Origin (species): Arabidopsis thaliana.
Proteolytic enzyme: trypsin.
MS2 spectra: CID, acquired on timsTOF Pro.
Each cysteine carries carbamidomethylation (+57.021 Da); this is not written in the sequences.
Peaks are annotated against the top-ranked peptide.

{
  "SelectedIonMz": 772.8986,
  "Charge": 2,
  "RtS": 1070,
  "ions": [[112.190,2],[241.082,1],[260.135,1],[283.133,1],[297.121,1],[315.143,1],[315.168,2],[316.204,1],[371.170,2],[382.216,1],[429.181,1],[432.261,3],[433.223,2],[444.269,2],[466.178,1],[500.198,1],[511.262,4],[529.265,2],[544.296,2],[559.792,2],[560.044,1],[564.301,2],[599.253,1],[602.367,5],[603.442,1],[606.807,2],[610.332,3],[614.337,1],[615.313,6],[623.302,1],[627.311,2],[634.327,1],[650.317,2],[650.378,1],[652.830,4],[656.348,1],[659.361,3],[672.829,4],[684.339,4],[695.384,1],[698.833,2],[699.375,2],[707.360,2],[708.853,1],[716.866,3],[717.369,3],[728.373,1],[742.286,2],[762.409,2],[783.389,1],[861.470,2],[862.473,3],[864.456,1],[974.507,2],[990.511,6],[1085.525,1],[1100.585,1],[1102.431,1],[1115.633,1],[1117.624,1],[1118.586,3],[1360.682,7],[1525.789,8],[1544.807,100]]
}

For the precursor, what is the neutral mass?
Computed: 1543.783 Da. Method: (m/z − 1.00728) × 2.

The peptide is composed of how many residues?
Residues: 14.

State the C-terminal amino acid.
That is lysine (K).

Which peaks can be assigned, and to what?
432.261 (y3+), 559.792 (y9++), 602.367 (y5+), 615.313 (y10-NH3++), 684.339 (b7+), 707.360 (y13-H2O++), 762.409 (y6+), 861.470 (y7+), 990.511 (y8+), 1118.586 (y9+), 1360.682 (y12+), 1544.807 (precursor+)

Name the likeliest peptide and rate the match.
IAGGQQEVCGIREK
Posterior probability: 0.99